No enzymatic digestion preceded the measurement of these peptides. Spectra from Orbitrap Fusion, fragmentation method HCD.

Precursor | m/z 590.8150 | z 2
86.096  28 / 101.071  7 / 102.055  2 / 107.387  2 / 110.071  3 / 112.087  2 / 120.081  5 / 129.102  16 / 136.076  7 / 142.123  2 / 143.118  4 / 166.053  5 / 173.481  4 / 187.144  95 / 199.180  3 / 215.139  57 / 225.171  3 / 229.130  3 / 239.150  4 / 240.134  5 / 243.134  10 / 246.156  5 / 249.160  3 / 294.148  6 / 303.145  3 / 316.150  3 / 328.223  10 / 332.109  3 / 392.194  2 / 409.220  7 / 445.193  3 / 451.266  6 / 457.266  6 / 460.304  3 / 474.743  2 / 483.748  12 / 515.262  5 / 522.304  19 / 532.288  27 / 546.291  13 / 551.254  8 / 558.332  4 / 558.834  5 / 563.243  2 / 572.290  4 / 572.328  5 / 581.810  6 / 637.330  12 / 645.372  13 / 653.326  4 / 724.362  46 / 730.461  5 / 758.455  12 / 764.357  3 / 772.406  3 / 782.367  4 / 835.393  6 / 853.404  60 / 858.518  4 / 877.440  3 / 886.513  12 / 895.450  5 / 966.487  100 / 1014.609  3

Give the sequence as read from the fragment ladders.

From precursor m/z 590.8150 and charge 2+, the neutral mass comes to 1179.615 Da.

y ladder as read from the C-terminus, with water plus a proton (19.018) as the base:
y2 246.156: +227.138 = a gap that fits A + R, or L/I + N, or Q + V (order open)
y3 409.220: +163.064 = Y
y4 522.304: +113.084 = L/I
y5 637.330: +115.026 = D
y6 724.362: +87.032 = S
y7 853.404: +129.042 = E
y8 966.487: +113.083 = L/I
From the last y ion to the whole peptide (MH+): 214.14 = a gap that fits L/I + T (order open)

b series, reading in from the N-terminus, initial value a proton (1.007):
b2 215.139: +214.132 = a gap that fits L/I + T (order open)
b3 328.223: +113.084 = L/I
b4 457.266: +129.043 = E
b ion 772.406: +315.140 = a gap that fits E + W (order open)
From: last b ion; to: whole peptide (MH+ - H2O); difference: 390.21 = a gap of unknown composition

These steps get as far as {214.132}LESDLY{227.138}, leaving the gaps open. L is written for L/I.

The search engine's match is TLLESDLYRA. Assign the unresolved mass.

The gap of 214.132 is TL, calculated 214.132.
The gap of 227.138 is RA, calculated 227.138.
Its calculated mass is 1179.614 Da, and the precursor gives 1179.615.

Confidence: 0.99
Fragment ions:
| m/z | ion |
|---|---|
| 86.096 | immonium L/I |
| 102.055 | immonium E |
| 112.087 | immonium R-NH3 |
| 136.076 | immonium Y |
| 187.144 | a2 |
| 215.139 | b2 |
| 229.130 | y2-NH3 |
| 243.134 | int LE |
| 246.156 | y2 |
| 316.150 | int SDL |
| 328.223 | b3 |
| 332.109 | int ESD |
| 392.194 | y3-NH3 |
| 409.220 | y3 |
| 445.193 | int LESD |
| 457.266 | b4 |
| 474.743 | y8-H2O^2 |
| 483.748 | y8^2 |
| 522.304 | y4 |
| 546.291 | b9^2 |
| 581.810 | prec-H2O^2 |
| 637.330 | y5 |
| 724.362 | y6 |
| 772.406 | b7 |
| 835.393 | y7-H2O |
| 853.404 | y7 |
| 966.487 | y8 |
Probably co-isolated: RLFDLIQKM[+15.9949] (2+, m/z 590.33): y1 166.053, y2 294.148, b4 532.288, b5 645.372, b6 758.455, b7 886.513, b8 1014.609